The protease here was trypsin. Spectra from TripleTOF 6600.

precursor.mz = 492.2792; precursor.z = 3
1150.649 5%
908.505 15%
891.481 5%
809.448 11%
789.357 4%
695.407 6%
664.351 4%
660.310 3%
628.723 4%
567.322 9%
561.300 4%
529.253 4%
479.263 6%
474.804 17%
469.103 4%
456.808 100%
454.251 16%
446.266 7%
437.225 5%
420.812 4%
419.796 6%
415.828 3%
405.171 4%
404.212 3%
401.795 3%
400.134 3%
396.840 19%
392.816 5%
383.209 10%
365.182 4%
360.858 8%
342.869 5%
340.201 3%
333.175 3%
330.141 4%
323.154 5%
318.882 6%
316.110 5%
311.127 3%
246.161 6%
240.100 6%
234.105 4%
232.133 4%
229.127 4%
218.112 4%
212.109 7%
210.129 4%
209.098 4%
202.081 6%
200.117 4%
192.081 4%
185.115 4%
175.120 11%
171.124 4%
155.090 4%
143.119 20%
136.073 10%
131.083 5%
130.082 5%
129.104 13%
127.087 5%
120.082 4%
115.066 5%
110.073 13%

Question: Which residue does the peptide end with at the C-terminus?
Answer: That is arginine (R).

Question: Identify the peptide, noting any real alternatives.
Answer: GIGPNKVNQLAHAR
Match confidence: 0.99

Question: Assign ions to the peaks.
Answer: 175.120 is y1 +R | 246.161 is y2 +A | 383.209 is y3 +H | 454.251 is y4 +A | 695.407 is y6 +QL | 809.448 is y7 +N | 1150.649 is y10 +NKV | 567.322 is b6 | 908.505 is b9 +VNQ | 229.127 is y2-NH3 | 437.225 is y4-NH3 | 210.129 is b3-H2O | 891.481 is b9-NH3 | 143.119 is a2 | 340.201 is int. PNK | 110.073 is imm. H

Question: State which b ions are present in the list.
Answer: b6 and b9.